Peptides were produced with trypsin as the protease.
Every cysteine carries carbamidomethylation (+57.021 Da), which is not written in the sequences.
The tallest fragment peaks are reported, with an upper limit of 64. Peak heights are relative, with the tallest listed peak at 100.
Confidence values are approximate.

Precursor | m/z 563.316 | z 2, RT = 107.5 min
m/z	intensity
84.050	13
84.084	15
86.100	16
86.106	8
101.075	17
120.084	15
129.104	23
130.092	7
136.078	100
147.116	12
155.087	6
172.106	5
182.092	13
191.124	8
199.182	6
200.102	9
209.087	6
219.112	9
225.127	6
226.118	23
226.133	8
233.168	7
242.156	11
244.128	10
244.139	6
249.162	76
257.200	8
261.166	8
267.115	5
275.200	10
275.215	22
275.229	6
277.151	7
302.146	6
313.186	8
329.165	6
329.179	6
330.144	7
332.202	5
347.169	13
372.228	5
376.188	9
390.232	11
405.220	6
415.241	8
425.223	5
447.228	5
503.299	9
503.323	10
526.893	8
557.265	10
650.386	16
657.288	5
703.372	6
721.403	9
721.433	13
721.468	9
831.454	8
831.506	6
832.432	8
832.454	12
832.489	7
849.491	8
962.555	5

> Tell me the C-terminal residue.
K (lysine).

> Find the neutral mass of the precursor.
1124.617 Da, obtained as 2 × (m/z − 1.00728).

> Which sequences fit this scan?
#1 YLQAFLDKK, confident

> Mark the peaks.
86.10 is immonium L/I, 120.08 is immonium F, 129.10 is y1-H2O, 136.08 is immonium Y, 147.12 is y1, 249.16 is a2, 257.20 is y2-H2O, 275.22 is y2, 277.15 is b2, 332.20 is int AFL, 372.23 is y3-H2O, 376.19 is int FLD, 390.23 is y3, 405.22 is b3, 447.23 is int AFLD, 503.32 is y4, 650.39 is y5, 721.43 is y6, 832.45 is y7-NH3, 849.49 is y7, 962.56 is y8